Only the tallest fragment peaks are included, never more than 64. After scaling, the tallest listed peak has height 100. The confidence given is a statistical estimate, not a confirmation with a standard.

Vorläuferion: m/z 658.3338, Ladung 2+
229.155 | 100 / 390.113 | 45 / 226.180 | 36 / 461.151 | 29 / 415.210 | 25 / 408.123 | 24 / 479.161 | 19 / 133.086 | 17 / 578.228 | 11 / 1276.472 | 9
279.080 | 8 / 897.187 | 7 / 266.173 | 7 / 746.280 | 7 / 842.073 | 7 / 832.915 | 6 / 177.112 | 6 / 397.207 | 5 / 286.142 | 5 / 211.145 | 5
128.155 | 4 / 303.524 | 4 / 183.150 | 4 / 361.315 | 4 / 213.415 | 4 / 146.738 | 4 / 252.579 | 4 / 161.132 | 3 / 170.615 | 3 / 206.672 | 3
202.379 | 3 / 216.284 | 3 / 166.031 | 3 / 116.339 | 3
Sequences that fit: {"C[Pyro-carbamidomethyl]YTAVDALPLPL": "40%", "anything else": "60%"}
Observed mass: 1314.653 Da
Assignments: 229.155 y2; 390.113 b3-H2O; 461.151 b4-H2O; 408.123 b3; 479.161 b4; 578.228 b5; 279.080 a2; 746.280 b7-H2O; 397.207 internal-DALP; 286.142 internal-AVD; 211.145 y2-H2O

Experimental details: Origin (species): Schistosoma mansoni. The protein sample was treated with trypsin for digestion.